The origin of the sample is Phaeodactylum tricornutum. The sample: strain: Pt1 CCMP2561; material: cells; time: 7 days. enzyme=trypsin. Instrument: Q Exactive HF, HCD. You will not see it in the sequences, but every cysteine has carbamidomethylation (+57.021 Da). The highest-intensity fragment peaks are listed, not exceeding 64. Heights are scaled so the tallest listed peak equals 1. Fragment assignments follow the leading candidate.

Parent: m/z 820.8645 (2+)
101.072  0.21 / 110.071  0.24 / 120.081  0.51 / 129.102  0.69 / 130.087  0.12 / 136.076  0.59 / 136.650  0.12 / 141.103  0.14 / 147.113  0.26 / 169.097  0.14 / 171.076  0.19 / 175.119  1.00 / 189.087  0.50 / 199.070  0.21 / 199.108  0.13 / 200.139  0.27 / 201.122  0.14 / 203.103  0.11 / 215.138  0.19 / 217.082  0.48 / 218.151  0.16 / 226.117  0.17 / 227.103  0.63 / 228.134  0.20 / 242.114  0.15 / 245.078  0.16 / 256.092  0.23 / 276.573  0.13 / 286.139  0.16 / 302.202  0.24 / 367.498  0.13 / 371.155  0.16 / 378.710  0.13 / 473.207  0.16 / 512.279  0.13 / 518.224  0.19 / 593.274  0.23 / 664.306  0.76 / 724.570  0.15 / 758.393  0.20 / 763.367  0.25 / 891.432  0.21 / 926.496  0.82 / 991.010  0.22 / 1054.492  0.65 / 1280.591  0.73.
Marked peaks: 101.072 [immonium Q] | 136.076 [immonium Y] | 175.119 [y1] | 189.087 [a2] | 199.070 [b2-H2O] | 199.108 [PE-CO internal] | 200.139 [QV-CO internal] | 217.082 [b2] | 227.103 [PE internal] | 228.134 [QV internal] | 242.114 [GSP internal] | 256.092 [b3-H2O] | 371.155 [GSPE internal] | 518.224 [PEYQ internal] | 593.274 [y5] | 664.306 [y6] | 763.367 [y7] | 891.432 [y8] | 1054.492 [y9] | 1280.591 [y11]
Ranking:
* DTGSPEYQVAGMTER - 0.99
Molecular formula: C67H105N19O27S; Explained intensity: 57%; Cleavages seen: 8 of 14; Precursor neutral mass: 1639.714 Da